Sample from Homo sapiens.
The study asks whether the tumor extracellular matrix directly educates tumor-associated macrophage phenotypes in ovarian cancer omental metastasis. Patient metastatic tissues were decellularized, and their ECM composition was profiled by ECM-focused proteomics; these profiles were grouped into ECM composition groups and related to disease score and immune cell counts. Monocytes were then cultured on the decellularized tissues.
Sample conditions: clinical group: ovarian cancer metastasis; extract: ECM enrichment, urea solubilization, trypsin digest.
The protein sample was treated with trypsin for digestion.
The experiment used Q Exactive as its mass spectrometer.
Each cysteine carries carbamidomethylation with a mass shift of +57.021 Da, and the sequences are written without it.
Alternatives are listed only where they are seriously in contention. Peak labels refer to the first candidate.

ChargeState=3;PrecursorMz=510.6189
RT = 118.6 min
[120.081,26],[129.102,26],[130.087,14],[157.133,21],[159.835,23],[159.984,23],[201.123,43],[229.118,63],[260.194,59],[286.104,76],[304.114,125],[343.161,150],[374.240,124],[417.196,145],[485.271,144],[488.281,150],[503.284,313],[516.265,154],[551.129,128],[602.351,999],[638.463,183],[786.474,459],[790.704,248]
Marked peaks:
y(1)-H2O 129.102
y(1)-NH3 130.087
int(DL-CO) 201.123
int(DL) 229.118
y(2) 260.194
b(3)-H2O 286.104
b(3) 304.114
int(VEN) 343.161
y(3) 374.240
b(4) 417.196
y(4)-H2O 485.271
y(4) 503.284
b(5) 516.265
y(5) 602.351
y(7) 786.474
Sequence: STDLVVEAIVENLK (very strong)
Mods: none; Calculated mass: 1528.8348 Da; Share of listed intensity explained: 78%; Source protein: Hydroxyacyl-coenzyme A dehydrogenase, mitochondrial (HADH, Q16836); Position in protein: 112-125; Organism: Homo sapiens